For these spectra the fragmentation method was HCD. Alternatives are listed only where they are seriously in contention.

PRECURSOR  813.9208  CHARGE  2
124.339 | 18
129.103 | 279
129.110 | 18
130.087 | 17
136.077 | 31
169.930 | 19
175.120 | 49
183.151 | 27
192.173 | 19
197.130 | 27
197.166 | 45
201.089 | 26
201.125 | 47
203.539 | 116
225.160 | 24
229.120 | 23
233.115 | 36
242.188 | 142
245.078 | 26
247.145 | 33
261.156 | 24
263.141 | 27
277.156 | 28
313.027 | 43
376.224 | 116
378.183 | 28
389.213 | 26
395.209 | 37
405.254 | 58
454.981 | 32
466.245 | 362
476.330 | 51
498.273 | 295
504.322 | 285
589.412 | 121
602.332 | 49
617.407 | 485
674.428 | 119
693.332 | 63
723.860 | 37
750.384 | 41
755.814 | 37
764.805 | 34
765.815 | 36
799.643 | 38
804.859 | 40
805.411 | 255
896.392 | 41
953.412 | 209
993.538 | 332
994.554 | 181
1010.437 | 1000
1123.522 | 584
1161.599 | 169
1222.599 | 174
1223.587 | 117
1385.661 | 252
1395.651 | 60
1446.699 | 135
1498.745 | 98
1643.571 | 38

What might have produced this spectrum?
1. KLYVIGGSNNDAGYR [0.99]

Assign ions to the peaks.
imm Y 136.077
y1 175.120
b2-17 225.160
b2 242.188
int. YV 263.141
int. LY 277.156
int. LYV 376.224
y3-17 378.183
y3 395.209
b3 405.254
y4 466.245
a4 476.330
b4 504.322
a5 589.412
b5 617.407
b6 674.428
y13(2+) 693.332
precursor-17(2+) 805.411
y8 896.392
y9 953.412
y10 1010.437
y11 1123.522
b11 1161.599
y12 1222.599
y13 1385.661
y14 1498.745

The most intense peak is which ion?
m/z 1010.437 is labelled y10, which refers to the last 10 residues (GGSNNDAGYR), charge 1+.

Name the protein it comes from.
Kelch-like protein 22 (KLHL22, Q53GT1), residues 494 to 508.

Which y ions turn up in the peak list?
y1, y3, y4, y8, y9, y10, y11, y12, y13 and y14.

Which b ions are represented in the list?
b2, b3, b4, b5, b6 and b11.